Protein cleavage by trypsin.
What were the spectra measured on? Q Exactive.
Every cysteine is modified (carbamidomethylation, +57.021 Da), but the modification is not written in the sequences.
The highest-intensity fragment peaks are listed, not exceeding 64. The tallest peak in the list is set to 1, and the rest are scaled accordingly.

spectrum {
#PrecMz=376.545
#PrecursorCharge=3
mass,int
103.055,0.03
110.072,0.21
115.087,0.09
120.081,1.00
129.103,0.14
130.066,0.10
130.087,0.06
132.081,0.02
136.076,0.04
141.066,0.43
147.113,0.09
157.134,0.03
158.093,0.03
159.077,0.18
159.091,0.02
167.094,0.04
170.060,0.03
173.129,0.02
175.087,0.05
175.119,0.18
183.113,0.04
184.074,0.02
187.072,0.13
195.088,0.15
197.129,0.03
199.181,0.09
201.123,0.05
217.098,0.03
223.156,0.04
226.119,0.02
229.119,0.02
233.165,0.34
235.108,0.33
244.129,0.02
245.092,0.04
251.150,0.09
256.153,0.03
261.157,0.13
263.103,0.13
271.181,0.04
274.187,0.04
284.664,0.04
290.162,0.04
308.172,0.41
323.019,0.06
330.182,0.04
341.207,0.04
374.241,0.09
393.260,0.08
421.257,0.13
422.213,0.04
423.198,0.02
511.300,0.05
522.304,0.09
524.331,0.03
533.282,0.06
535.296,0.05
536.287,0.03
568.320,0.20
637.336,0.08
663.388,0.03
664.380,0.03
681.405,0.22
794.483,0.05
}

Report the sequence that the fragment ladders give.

The 3+ precursor ion, m/z 376.545, has neutral mass 1126.613 Da.

Start at 19.018 (water plus a proton) and follow the y series from the C-terminus:
y1 147.113: +128.095 = K
y2 261.157: +114.044 = N
y3 374.241: +113.084 = L/I
y4 511.300: +137.059 = H
y5 568.320: +57.020 = G
y6 681.405: +113.085 = L/I
y7 794.483: +113.078 = L/I
Interval from the last y ion to the full peptide (MH+): 333.14 = a gap that fits F + W (order open)

So far the sequence reads {333.14}LLGHLNK, with masses in place of the unread parts. Each L may be isoleucine.

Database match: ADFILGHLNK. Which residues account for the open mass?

ADF accounts for the 333.14 gap (calc. 333.132).
The peptide's calculated mass is 1126.613 Da.

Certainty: firm
Matched peaks:
147.113 → y1
261.157 → y2
374.241 → y3
511.300 → y4
256.153 → y4²⁺
568.320 → y5
284.664 → y5²⁺
681.405 → y6
341.207 → y6²⁺
794.483 → y7
187.072 → b2
129.103 → y1-H2O
130.087 → y1-NH3
244.129 → y2-NH3
664.380 → y6-NH3
159.077 → a2
308.172 → internal LGH
421.257 → internal ILGH
422.213 → internal GHLN
110.072 → immonium H
120.081 → immonium F